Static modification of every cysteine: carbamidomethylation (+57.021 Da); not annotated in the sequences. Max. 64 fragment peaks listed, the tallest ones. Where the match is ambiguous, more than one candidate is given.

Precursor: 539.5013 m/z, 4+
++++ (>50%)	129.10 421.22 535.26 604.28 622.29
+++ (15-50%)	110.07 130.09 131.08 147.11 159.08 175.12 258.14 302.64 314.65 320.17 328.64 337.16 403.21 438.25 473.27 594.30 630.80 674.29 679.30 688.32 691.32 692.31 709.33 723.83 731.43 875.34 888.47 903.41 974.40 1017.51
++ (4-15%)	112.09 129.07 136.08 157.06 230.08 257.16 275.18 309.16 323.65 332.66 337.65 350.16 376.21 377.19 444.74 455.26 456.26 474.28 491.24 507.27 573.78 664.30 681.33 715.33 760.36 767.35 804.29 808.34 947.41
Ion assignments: y1 at 147.11, y3 at 376.21, y4 at 473.27, y7 at 888.47, y7++ at 444.74, y8 at 1017.51, y9++ at 573.78, y10++ at 630.80, y11++ at 688.32, y12++ at 723.83, y13++ at 767.35, b2 at 320.17, b3 at 421.22, b4 at 535.26, b5 at 622.29, b6 at 709.33, y1-H2O at 129.10, y1-NH3 at 130.09, y2-H2O at 257.16, y2-NH3 at 258.14, y4-H2O at 455.26, y11-H2O++ at 679.30, y12-NH3++ at 715.33, b3-H2O at 403.21, b5-H2O at 604.28, b5-H2O++ at 302.64, b6-H2O at 691.32, b6-NH3 at 692.31, a4 at 507.27, a5 at 594.30, a6 at 681.33, int SA-CO at 131.08, int SA at 159.08, int DN at 230.08, Imm-R-NH3 at 112.09, Imm-Y at 136.08
Candidates:
1) RYTNSSADNEECRVPTQK | near certain, 99%
Modified residues: only the fixed ones | Error: +0.0 ppm | Share of listed intensity explained: 68% | Cleavages seen: 13 of 17 | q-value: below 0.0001 | Protein match: Teneurin-3 (TENM3, Q9P273) | Position in protein: 22-39 | Species: Homo sapiens | Stretches of unproven order: R1-Y2, C12-V14, T16-Q17

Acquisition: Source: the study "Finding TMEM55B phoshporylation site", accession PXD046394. The sample was prepared from Homo sapiens. Digested with trypsin. Peptides were fragmented with HCD and the spectra were recorded on Orbitrap Fusion Lumos.